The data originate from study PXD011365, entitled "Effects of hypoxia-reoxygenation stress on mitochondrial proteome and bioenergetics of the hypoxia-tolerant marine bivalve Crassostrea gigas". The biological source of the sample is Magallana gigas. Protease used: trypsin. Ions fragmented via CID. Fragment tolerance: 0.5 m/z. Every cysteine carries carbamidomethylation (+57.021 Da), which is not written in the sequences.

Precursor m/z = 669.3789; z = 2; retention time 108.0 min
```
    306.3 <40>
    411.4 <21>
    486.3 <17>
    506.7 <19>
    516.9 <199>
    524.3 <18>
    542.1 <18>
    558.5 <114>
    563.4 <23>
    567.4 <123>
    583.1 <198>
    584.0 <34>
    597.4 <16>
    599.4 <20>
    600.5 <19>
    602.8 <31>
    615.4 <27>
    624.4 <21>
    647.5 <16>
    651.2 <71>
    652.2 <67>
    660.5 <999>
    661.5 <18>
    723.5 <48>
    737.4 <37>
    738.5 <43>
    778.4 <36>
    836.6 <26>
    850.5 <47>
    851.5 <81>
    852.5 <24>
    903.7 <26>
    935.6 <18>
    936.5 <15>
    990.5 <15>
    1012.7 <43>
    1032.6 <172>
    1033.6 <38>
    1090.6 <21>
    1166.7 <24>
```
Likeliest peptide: GFTPVLAQLYTK
Match probability: 99%
Modified residues: none
Precursor error: +3.1 ppm
Explained intensity: 65%
Bonds covered: 7 of 11
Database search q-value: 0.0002
Precursor neutral mass: 1336.743 Da
Residues whose order the peaks leave open: G1-F2, P4-V5, A7-Q8, T11-K12
Fragment ions:
m/z 306.3: b3
m/z 411.4: y3
m/z 516.9: y9(2+)
m/z 524.3: y4
m/z 558.5: y10-H2O(2+)
m/z 567.4: y10(2+)
m/z 597.4: b6-H2O
m/z 615.4: b6
m/z 660.5: p-H2O(2+)
m/z 723.5: y6
m/z 836.6: y7
m/z 1032.6: y9
m/z 1033.6: y9 isotope
m/z 1090.6: b10